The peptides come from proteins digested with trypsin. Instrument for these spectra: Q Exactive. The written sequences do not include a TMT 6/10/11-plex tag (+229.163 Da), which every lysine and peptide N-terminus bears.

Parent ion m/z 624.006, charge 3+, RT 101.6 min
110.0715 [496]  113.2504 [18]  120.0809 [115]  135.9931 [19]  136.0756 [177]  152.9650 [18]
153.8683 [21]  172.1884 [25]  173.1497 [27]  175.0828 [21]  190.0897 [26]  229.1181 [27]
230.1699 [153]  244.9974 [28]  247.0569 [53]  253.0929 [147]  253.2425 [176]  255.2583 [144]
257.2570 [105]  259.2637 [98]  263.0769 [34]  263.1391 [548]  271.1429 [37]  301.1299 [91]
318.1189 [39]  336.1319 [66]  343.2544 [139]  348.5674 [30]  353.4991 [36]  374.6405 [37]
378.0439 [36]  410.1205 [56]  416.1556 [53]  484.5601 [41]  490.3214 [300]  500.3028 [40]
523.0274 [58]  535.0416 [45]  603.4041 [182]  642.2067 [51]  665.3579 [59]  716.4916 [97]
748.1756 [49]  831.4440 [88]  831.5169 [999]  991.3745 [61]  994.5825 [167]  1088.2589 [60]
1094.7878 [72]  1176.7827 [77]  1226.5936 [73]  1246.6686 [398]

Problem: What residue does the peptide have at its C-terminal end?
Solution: F = phenylalanine.

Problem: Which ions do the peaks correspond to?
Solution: {"y2 +PF": 263.14, "b1 +L": 343.25, "b2 +F": 490.32, "b3 +I": 603.40, "b4 +L": 716.49, "b5 +D": 831.52, "b6 +Y": 994.58, "b8 +HD": 1246.67, "b9-H2O++": 665.36, "int(LD)": 229.12, "int(HD)": 253.09, "int(YH)": 301.13, "int(DYH)": 416.16, "imm(H)": 110.07, "imm(F)": 120.08, "imm(Y)": 136.08, "cleaved tag": 230.17}

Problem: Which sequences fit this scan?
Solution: LFILDYHDTFIPF, probability 0.99